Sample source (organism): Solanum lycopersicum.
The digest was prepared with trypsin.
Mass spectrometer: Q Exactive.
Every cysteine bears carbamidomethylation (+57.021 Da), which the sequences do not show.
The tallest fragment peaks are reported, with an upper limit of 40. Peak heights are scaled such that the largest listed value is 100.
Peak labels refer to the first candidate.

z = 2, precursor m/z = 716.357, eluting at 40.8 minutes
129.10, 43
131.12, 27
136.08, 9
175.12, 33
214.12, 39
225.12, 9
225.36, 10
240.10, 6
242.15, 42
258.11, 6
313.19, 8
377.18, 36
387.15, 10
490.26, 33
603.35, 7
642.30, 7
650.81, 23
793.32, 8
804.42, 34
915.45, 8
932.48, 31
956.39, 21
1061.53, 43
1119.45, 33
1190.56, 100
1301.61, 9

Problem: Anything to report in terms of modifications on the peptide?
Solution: Nope.

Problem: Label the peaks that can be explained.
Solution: 175.12 = y1, 225.12 = b2-NH3, 240.10 = internal QE-H2O, 242.15 = b2, 258.11 = internal QE, 377.18 = y3, 387.15 = internal QEE, 490.26 = y4, 603.35 = y5, 650.81 = y11-H2O^2+, 804.42 = y7, 915.45 = y8-NH3, 932.48 = y8, 1061.53 = y9, 1190.56 = y10, 1301.61 = y11-NH3

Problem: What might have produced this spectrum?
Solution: IQEEQSNIISDR (confidence 0.99)
Probably mixed in: VNVYYNEASCGR, charge 2, m/z 716.32; its peaks: 214.12 = b2, 313.19 = b3, 793.32 = y7, 956.39 = y8, 1119.45 = y9